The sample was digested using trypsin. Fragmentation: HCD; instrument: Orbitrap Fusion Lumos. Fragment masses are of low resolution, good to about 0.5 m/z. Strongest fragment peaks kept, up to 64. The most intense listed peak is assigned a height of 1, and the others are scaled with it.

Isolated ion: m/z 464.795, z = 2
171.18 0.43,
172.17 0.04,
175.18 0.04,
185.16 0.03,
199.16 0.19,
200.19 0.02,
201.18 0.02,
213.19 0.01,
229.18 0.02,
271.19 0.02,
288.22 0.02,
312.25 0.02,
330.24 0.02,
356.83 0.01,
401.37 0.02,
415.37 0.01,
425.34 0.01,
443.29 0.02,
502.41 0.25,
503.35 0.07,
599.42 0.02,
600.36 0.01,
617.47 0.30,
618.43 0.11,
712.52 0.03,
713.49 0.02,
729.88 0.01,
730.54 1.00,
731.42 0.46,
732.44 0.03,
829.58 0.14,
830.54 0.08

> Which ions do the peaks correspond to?
y6 730.54; y6 isotope 731.42; a2 171.18; y5 617.47; y4 502.41; b2 199.16; y7 829.58; y5 isotope 618.43; y7 isotope 830.54; y4 isotope 503.35; y1 175.18; y6-H2O 712.52; y3 401.37; y2-NH3 271.19; y5-H2O 599.42; b3 312.25; y2 288.22

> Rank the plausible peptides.
1. VVLDTILR - firm

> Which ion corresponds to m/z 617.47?
m/z 617.47 = y5; the last 5 residues (DTILR), charge 1+.

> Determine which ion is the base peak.
Peak m/z 730.54 -> y6: the last 6 residues (LDTILR), charge 1+.

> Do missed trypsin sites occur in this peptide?
Zero.